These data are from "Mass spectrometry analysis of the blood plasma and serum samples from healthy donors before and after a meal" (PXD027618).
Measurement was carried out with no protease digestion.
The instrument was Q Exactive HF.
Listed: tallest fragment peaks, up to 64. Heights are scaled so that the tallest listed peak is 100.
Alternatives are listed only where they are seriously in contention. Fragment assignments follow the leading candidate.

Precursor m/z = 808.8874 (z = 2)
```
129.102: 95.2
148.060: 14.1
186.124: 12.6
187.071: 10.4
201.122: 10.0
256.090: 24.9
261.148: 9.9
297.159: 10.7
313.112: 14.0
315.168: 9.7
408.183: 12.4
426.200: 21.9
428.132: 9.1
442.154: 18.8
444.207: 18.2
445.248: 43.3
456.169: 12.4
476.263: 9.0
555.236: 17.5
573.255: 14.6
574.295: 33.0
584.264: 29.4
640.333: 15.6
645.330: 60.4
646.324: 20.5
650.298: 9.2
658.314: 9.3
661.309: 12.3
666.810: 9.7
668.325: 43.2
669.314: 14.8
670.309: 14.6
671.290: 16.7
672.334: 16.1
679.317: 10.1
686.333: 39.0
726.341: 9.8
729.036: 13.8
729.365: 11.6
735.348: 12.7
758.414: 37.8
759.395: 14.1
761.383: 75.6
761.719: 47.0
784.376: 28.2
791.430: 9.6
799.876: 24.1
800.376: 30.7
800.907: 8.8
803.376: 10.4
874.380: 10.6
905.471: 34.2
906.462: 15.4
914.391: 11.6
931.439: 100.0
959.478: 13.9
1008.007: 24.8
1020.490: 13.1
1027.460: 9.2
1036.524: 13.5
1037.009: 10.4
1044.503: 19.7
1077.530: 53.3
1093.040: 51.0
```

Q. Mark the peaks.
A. y1+ +E 148.06, y2+ +L 261.15, y4+ +KS 476.26, y8+ 931.44, y9+ +L 1044.50, b2+ +EG 187.07, b3+ +K 315.17, b4+ +E 444.21, b5+ +E 573.26, b6+ +L 686.33, b9+ +PDE 1027.46, b13++ 735.35, y8-NH3+ 914.39, b3-H2O+ 297.16, b4-H2O+ 426.20, b5-H2O+ 555.24, b6-H2O+ 668.33, b6-NH3+ 669.31, b12-NH3++ 670.31, b13-H2O++ 726.34, p-H2O++ 799.88, p-NH3++ 800.38, int(PDEN) 456.17, int(PDENK) 584.26, int(PDENKS) 671.29

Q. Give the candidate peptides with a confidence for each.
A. EGKEELPDENKSLE - almost certain

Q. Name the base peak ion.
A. m/z 931.439 corresponds to y8+, i.e. the last 8 residues (PDENKSLE), charge 1+.

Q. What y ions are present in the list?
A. y1, y2, y4, y8 and y9.

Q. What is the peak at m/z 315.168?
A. You are looking at b3+ at m/z 315.168, which corresponds to the first 3 residues (EGK), charge 1+.